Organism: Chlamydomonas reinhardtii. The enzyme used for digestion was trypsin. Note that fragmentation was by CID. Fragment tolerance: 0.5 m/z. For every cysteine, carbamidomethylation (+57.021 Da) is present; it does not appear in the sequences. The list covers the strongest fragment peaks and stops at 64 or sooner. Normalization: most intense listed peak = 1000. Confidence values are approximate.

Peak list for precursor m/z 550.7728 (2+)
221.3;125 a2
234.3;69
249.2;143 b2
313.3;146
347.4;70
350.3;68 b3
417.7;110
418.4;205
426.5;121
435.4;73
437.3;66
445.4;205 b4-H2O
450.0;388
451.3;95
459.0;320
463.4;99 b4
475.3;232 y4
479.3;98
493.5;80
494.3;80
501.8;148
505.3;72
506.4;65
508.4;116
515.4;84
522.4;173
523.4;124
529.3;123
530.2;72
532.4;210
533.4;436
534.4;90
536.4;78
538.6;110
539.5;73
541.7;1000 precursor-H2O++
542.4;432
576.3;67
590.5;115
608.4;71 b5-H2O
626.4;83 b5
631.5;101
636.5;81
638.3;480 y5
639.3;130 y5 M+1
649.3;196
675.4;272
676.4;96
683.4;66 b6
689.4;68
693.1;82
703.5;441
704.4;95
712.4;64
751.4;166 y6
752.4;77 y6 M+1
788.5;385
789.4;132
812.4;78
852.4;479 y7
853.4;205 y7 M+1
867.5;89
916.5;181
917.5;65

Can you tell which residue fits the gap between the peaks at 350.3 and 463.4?
Peak-to-peak difference 113.1; matches leucine or isoleucine (L/I), residue mass 113.1.

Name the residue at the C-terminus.
It is arginine (R).

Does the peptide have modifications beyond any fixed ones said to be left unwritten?
Nope.

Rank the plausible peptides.
TFTIYGNER
ID confidence: 0.99
Lower-ranked matches: -